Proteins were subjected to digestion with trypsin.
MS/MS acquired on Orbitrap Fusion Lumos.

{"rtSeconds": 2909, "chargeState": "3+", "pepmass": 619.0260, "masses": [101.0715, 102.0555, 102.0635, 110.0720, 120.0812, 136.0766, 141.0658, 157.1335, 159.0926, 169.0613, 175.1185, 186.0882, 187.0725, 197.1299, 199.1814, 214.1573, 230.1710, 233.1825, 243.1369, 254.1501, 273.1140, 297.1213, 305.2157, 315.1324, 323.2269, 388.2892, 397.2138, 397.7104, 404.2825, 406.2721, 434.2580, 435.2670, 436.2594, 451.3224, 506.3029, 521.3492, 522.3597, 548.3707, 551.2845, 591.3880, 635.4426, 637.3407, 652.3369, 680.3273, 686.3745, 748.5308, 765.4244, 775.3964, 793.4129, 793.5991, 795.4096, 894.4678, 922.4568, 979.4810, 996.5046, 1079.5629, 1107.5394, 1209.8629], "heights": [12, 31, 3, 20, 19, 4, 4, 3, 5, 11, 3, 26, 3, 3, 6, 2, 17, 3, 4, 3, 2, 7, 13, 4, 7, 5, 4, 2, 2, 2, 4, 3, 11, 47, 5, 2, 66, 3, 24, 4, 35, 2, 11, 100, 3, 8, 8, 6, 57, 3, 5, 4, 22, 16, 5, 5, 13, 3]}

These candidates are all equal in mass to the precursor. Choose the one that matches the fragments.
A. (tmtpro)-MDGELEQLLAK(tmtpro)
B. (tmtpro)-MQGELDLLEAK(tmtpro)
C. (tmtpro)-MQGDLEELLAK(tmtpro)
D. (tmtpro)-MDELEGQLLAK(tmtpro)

Best fit: D

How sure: 99%
Fragment assignments: 101.0715 = immonium Q, 102.0555 = immonium E, 169.0613 = internal-EG-H2O, 186.0882 = internal-GQ, 187.0725 = internal-EG, 243.1369 = internal-EL, 297.1213 = internal-EGQ-H2O, 305.2157 = intact tag, 315.1324 = internal-EGQ, 436.2594 = b_1, 451.3224 = y_1, 522.3597 = y_2, 551.2845 = b_2, 635.4426 = y_3, 652.3369 = a_3, 680.3273 = b_3, 748.5308 = y_4, 775.3964 = b_4-H2O, 793.4129 = b_4, 922.4568 = b_5, 979.4810 = b_6, 1107.5394 = b_7